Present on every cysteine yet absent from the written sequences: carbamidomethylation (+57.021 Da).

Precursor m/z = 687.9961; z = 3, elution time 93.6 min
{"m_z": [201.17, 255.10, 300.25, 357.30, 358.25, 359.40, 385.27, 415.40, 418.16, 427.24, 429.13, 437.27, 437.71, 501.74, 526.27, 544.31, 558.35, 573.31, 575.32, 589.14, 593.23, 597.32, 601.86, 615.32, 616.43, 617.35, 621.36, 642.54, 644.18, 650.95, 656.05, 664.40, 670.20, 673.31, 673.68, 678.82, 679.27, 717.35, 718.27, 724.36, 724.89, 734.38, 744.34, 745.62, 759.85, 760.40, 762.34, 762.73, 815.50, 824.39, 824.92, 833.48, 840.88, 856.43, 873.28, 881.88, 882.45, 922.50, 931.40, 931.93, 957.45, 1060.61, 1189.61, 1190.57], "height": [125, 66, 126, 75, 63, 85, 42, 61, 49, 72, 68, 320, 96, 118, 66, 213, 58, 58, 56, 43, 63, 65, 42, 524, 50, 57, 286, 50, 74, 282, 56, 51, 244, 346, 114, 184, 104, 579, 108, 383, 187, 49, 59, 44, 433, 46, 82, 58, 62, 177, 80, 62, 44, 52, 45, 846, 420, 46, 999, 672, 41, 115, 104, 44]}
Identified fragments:
| m/z | ion |
|---|---|
| 201.17 | b2 |
| 300.25 | b3 |
| 359.40 | y7++ |
| 415.40 | b4 |
| 437.27 | y8++ |
| 501.74 | y9++ |
| 526.27 | b5-H2O |
| 544.31 | b5 |
| 558.35 | y10++ |
| 597.32 | b6-H2O |
| 615.32 | b6 or y11++ |
| 621.36 | y17+++ |
| 650.95 | y12++ |
| 664.40 | b12-H2O++ |
| 673.31 | b12++ |
| 717.35 | y7 |
| 718.27 | y7 13C |
| 724.36 | y13++ |
| 734.38 | a7 |
| 744.34 | b7-H2O |
| 759.85 | y14++ |
| 762.34 | b7 |
| 824.39 | y15++ |
| 833.48 | b8 |
| 856.43 | y8-NH3 |
| 881.88 | y16++ |
| 922.50 | y17-H2O++ |
| 931.40 | y17++ |
| 1060.61 | b10 |
| 1189.61 | b11 |
| 1190.57 | b11 13C |
Call: SLVDEAFANIERPDGEGSR - 99%
Modified residues: none; Theoretical neutral mass: 2060.9763 Da; Precursor mass error: -4.8 ppm; Cleavages seen: 11 of 18; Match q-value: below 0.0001; Protein match: Amidase domain-containing protein (AB1Y20_001665, A0AB34KBI7); Location: 46-64

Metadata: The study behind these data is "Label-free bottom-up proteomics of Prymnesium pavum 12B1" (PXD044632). The sample was taken from Prymnesium parvum. Cleavage enzyme: trypsin. The spectra come from Orbitrap Fusion, and fragmentation was by CID. Low-resolution MS/MS; allow 0.5 m/z on fragment masses.